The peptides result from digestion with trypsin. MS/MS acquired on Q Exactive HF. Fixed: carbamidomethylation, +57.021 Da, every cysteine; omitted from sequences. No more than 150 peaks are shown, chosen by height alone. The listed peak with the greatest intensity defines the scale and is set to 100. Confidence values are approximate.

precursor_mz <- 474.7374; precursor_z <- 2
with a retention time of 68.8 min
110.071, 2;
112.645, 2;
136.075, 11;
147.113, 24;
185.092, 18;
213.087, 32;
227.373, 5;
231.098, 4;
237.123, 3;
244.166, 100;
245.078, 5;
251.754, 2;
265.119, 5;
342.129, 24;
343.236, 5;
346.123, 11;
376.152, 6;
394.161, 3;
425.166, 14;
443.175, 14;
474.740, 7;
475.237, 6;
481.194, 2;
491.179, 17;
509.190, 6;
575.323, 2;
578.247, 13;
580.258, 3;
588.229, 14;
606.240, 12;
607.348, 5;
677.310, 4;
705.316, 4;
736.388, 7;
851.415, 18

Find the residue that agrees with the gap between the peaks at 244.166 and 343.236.
Here the gap is 99.070, a match for valine (V) with its residue mass of 99.068.

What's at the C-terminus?
K, lysine.

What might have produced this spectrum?
PDETYVPK, probability 99%

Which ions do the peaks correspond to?
244.166 [y2], 213.087 [b2], 342.129 [b3], 147.113 [y1], 185.092 [a2], 851.415 [y7], 588.229 [b5-H2O], 425.166 [b4-H2O], 443.175 [b4], 578.247 [a5], 606.240 [b5], 346.123 [int DET], 136.075 [immonium Y], 474.740 [prec++], 736.388 [y6], 509.190 [int DETY], 376.152 [int ETY-H2O], 265.119 [int TY], 607.348 [y5], 343.236 [y3], 245.078 [int DE], 677.310 [a6], 231.098 [int ET], 705.316 [b6], 394.161 [int ETY], 237.123 [int TY-CO]